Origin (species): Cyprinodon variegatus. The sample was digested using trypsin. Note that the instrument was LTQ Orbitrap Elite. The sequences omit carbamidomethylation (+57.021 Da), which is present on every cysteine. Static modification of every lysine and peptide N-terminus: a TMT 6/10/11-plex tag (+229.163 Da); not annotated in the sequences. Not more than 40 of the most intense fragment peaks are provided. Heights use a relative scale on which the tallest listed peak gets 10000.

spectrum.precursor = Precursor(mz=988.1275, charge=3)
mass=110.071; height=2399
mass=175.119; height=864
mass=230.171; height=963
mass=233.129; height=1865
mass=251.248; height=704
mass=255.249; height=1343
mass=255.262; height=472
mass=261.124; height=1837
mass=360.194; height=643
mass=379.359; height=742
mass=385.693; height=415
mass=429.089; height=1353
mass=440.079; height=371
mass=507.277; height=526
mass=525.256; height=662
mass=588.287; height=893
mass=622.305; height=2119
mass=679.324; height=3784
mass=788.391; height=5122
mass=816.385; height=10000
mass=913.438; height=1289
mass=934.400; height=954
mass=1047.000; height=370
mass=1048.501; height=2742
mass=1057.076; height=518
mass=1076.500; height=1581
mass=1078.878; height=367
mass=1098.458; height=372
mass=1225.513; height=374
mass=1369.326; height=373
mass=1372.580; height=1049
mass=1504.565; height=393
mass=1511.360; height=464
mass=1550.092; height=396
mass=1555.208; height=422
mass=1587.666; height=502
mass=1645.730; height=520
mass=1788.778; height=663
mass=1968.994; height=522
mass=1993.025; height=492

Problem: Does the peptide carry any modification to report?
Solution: No reportable modification.

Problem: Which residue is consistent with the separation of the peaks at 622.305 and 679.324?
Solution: The interval measures 57.019 and matches glycine (G), residue mass 57.021.

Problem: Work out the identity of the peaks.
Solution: 175.119 y(1) | 934.400 y(8) | 1225.513 y(10) | 1372.580 y(11) | 507.277 b(2) | 622.305 b(3) | 679.324 b(4) | 816.385 b(5) | 913.438 b(6) | 1076.500 b(7) | 588.287 b(8)++ | 788.391 a(5) | 1048.501 a(7) | 233.129 internal-PY-CO | 261.124 internal-PY | 360.194 internal-PYV | 110.071 Imm-H | 230.171 cleaved tag

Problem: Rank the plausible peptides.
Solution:
  YNDGHPYVVTNTFQYGNWGSEER, 0.99

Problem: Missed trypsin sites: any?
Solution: Zero missed sites.

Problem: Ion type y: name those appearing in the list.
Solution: y1, y8, y10 and y11.

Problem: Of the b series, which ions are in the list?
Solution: b2, b3, b4, b5, b6, b7 and b8.